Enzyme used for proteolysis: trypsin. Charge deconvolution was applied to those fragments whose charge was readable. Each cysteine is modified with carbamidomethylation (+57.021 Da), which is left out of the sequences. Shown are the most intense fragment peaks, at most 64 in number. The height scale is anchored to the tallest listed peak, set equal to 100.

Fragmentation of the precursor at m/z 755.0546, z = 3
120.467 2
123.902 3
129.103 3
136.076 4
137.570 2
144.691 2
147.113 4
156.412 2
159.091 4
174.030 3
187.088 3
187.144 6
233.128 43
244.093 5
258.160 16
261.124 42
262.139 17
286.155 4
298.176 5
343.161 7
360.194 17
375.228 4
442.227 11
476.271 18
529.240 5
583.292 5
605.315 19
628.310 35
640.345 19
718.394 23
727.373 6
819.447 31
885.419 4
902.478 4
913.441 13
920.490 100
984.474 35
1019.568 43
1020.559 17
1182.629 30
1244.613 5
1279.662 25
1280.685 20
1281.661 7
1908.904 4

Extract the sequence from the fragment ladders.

Given a precursor m/z of 755.0546 and a charge of 3+, the neutral mass equals 2262.142 Da.

With water plus a proton (19.018) as the starting point, the y ladder from the C-terminus reads:
y1 147.113: +128.095 = K
y2 262.139: +115.026 = D
y3 375.228: +113.089 = L/I
y4 476.271: +101.043 = T
y5 605.315: +129.044 = E
y6 718.394: +113.079 = L/I
y7 819.447: +101.053 = T
y8 920.490: +101.043 = T
y9 1019.568: +99.078 = V
y10 1182.629: +163.061 = Y
y11 1279.662: +97.033 = P
From the final y ion to the whole peptide (MH+): 983.49 = residues left unassigned

The b-ion series, read from the N-terminus, with a start of 1.007 (one proton):
b2 286.155: +285.148 = a gap that may be E + R, or V + W (this step gives no order)
b4 529.240: +243.085 = a gap that may be D + Q, or E + N, or G + W (this step gives no order)
b5 628.310: +99.070 = V
b6 727.373: +99.063 = V
b(n) 913.441: +186.068 = a gap that may be W, or A + D, or E + G (this step gives no order)
b(n) 984.474: +71.033 = A

Putting the steps together: [gap 285.148][gap 243.085]VV[gap 186.068]APYVTTLETLDK. This is not a full sequence. Each L may be isoleucine.

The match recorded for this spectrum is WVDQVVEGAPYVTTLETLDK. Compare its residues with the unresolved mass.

285.148: WV, 285.148 by calculation
243.085: DQ, 243.086 by calculation
186.068: EG, 186.064 by calculation
Its calculated mass is 2262.142 Da, and the precursor gives 2262.142.

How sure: firm
Labelled peaks: 129.103 y1-H2O; 136.076 imm. Y; 147.113 y1; 159.091 imm. W; 233.128 internal PY-CO; 244.093 internal DQ; 258.160 a2; 261.124 internal PY; 262.139 y2; 286.155 b2; 343.161 internal VDQ; 360.194 internal PYV; 375.228 y3; 442.227 internal VDQV; 476.271 y4; 529.240 b4; 583.292 y10-NH3++; 605.315 y5; 628.310 b5; 640.345 y11++; 718.394 y6; 727.373 b6; 819.447 y7; 902.478 y8-H2O; 913.441 b8; 920.490 y8; 984.474 b9; 1019.568 y9; 1182.629 y10; 1244.613 b11; 1279.662 y11